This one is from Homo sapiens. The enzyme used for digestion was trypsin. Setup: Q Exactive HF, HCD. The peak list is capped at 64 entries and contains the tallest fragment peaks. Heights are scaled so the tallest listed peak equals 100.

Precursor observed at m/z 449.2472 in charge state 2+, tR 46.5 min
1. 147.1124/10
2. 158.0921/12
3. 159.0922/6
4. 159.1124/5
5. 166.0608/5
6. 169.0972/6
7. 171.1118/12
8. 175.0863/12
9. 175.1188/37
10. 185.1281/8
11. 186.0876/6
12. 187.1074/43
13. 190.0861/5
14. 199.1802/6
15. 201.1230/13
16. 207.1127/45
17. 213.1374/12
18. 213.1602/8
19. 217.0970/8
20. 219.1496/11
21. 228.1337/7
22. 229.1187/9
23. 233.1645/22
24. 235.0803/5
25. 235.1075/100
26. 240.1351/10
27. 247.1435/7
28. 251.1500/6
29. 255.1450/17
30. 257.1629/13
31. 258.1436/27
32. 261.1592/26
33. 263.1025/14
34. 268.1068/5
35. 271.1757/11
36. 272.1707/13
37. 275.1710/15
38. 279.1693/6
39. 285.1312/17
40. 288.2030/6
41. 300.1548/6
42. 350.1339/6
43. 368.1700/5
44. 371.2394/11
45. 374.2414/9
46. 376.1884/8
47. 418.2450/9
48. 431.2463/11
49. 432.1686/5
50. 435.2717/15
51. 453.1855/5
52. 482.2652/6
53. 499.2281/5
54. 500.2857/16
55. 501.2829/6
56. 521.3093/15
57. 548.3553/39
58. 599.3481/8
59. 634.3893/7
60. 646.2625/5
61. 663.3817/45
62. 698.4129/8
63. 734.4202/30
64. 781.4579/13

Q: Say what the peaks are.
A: y1-NH3 = 158.09 | y1 = 175.12 | DI-CO internal = 201.12 | a2 = 207.11 | b2-H2O = 217.10 | DI internal = 229.12 | IF-CO internal = 233.16 | b2 = 235.11 | IF internal = 261.16 | y2-NH3 = 271.18 | y2 = 288.20 | ADI internal = 300.15 | b3 = 350.13 | IFL internal = 374.24 | DIF internal = 376.19 | y3-NH3 = 418.25 | y3 = 435.27 | y4 = 548.36 | y5 = 663.38 | y6 = 734.42

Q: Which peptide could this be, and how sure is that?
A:
1) YADIFLR (very high)